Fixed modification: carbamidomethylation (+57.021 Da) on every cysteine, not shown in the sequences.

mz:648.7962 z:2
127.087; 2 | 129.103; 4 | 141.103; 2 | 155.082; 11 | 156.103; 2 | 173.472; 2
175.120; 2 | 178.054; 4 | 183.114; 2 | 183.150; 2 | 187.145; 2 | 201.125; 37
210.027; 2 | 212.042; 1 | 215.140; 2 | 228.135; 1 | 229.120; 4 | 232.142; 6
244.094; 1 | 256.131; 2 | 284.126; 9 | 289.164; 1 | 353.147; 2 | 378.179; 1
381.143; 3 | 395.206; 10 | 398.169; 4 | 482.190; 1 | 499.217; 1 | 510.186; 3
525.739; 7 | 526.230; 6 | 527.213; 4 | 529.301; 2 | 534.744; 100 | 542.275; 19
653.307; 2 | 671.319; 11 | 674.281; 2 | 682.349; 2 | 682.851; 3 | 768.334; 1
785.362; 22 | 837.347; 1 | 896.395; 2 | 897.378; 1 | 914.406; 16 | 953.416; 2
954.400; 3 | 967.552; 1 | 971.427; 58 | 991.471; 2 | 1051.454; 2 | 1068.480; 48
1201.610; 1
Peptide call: DIPGENEFYGR, very strong, 99%
Modifications: none; Elemental formula: C57H81N15O20; Calculated monoisotopic mass: 1295.5782 Da; Precursor mass error: -0.3 ppm; Backbone bonds with an ion: 9 of 10; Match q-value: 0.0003; Species: Kuenenia stuttgartiensis; Measured neutral mass: 1295.578 Da; Specificity: one end was not made by the enzyme
Annotated peaks:
534.74  y9++
971.43  y8
1068.48  y9
201.13  a2
785.36  y6
542.28  y4
914.41  y7
671.32  y5
155.08  PG internal
395.21  y3
284.13  PGE internal
525.74  y9-H2O++
526.23  y9-NH3++
232.14  y2
398.17  PGEN internal
229.12  b2
527.21  PGENE internal
954.40  y8-NH3
127.09  PG-CO internal
175.12  y1
953.42  y8-H2O
1051.45  y9-NH3
653.31  y5-H2O
896.40  y7-H2O
674.28  PGENEF internal
768.33  y6-NH3
897.38  y7-NH3
244.09  EN internal
378.18  y3-NH3

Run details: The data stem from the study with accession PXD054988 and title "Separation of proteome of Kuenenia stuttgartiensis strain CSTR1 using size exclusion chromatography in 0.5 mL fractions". In terms of species, the sample is from Candidatus Kuenenia stuttgartensis. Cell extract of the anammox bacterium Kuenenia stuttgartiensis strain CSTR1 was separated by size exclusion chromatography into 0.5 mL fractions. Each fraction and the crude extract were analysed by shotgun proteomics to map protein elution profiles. Conditions of this sample: run type: fraction series; strain: CSTR1; material: cell extract; extract: size exclusion fraction F17 (0.5 mL); fraction: F17. The proteins underwent trypsin digestion. Measured on Orbitrap Fusion (HCD).